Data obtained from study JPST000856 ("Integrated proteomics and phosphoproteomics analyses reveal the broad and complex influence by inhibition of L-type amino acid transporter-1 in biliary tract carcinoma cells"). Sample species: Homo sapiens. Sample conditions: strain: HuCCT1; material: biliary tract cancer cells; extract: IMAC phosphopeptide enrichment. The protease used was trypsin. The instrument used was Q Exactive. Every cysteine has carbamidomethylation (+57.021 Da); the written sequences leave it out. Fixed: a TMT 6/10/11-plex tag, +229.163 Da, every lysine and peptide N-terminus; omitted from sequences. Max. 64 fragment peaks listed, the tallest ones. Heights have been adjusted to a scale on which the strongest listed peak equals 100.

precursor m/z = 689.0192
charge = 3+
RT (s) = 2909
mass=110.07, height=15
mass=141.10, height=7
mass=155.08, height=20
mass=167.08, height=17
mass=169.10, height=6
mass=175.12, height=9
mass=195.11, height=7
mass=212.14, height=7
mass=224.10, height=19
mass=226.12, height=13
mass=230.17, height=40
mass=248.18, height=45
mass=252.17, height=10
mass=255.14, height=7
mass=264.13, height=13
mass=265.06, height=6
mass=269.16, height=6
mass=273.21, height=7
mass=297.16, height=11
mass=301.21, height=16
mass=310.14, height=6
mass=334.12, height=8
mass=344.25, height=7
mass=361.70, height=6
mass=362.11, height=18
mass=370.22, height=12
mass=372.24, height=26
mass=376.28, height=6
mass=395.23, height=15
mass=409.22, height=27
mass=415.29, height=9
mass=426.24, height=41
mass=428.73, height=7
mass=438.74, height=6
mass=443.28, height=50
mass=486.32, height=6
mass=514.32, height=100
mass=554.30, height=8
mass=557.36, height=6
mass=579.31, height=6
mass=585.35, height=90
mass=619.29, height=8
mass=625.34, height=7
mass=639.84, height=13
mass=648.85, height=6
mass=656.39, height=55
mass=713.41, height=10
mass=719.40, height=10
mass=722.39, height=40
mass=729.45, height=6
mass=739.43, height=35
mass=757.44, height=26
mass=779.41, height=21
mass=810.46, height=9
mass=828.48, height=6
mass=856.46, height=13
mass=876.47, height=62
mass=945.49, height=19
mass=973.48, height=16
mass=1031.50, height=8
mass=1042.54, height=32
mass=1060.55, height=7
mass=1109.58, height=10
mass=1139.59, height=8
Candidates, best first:
* AAAAAATAPPS[Phospho]PGPAQPGPR, probability 98%
Protein: Sterile alpha motif domain-containing protein 1 (SAMD1, Q6SPF0) | Species: Homo sapiens | Observed mass: 2064.036 Da
Marked peaks:
- internal-AP-CO, 141.10
- internal-PG, 155.08
- internal-AP, 169.10
- y1, 175.12
- internal-PP, 195.11
- internal-QP, 226.12
- whole tag, 230.17
- y2-NH3, 255.14
- internal-PS[Phospho], 265.06
- a1, 273.21
- internal-PAQ, 297.16
- b1, 301.21
- a2, 344.25
- y7++, 361.70
- internal-PPS[Phospho], 362.11
- b2, 372.24
- y4-NH3, 409.22
- a3, 415.29
- y4, 426.24
- y9++, 438.74
- b3, 443.28
- a4, 486.32
- b4, 514.32
- y5, 554.30
- a5, 557.36
- b5, 585.35
- y12++, 619.29
- y6, 625.34
- b6, 656.39
- y7, 722.39
- a7, 729.45
- b7-H2O, 739.43
- b7, 757.44
- y8, 779.41
- b8-H2O, 810.46
- b8, 828.48
- y9, 876.47
- y10-H3PO4, 945.49
- y11-H3PO4, 1042.54
- y12-H3PO4, 1139.59